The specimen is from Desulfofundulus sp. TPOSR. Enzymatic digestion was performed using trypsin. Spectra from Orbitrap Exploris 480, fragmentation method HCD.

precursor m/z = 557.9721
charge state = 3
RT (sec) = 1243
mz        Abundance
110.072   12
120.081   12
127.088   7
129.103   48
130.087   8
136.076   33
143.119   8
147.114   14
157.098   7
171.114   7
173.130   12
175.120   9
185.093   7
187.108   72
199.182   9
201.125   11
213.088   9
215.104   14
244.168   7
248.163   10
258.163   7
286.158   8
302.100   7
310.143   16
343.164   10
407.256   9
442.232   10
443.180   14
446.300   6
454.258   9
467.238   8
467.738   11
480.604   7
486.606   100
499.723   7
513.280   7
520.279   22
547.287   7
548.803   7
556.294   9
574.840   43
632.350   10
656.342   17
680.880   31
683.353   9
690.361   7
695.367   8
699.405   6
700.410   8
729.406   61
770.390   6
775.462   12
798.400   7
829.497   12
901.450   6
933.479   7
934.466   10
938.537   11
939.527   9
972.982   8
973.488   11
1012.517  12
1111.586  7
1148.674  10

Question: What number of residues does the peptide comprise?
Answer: Peptide length = 15 residues.

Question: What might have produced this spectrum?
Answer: DVPPDPIYNSKVVTK (very high)

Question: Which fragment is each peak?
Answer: 147.114 [y1], 248.163 [y2], 446.300 [y4], 938.537 [y8], 1148.674 [y10], 574.840 [y10^2], 632.350 [y11^2], 680.880 [y12^2], 454.258 [y12^3], 729.406 [y13^2], 486.606 [y13^3], 215.104 [b2], 129.103 [y1-18], 130.087 [y1-17], 187.108 [a2], 310.143 [int PPD], 520.279 [int PPDPI], 136.076 [Y immonium]